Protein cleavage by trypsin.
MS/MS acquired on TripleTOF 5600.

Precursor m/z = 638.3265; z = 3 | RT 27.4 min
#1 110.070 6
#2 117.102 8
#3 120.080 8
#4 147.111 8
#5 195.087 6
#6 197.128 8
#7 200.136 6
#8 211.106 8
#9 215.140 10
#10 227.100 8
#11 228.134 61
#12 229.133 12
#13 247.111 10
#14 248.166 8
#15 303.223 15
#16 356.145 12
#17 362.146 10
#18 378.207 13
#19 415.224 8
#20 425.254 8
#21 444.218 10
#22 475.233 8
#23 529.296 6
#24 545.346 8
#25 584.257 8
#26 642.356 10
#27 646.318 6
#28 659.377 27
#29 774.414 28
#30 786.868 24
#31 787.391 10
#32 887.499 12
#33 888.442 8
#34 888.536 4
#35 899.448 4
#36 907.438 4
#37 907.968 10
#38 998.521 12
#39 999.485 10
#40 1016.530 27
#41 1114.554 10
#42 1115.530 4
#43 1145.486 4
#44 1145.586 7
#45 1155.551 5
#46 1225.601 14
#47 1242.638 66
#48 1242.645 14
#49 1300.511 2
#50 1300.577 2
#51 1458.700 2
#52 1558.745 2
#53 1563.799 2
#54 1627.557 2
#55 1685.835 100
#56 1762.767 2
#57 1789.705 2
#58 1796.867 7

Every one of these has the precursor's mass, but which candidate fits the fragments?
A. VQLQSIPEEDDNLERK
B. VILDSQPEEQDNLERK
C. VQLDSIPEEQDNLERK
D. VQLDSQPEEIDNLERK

VQLDSQPEEIDNLERK, candidate D.

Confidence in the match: firm
Peak identities: 147.111 y1; 200.136 a2; 211.106 b2-NH3; 227.100 PE internal; 228.134 b2; 356.145 PEE internal; 415.224 y3-NH3; 545.346 y4; 584.257 PEEID internal; 642.356 y5-NH3; 659.377 y5; 774.414 y6; 786.868 y13^2; 887.499 y7; 907.438 y15^2; 998.521 y8-H2O; 1016.530 y8; 1145.586 y9; 1225.601 y10-NH3; 1242.638 y10; 1685.835 y14; 1796.867 y15-NH3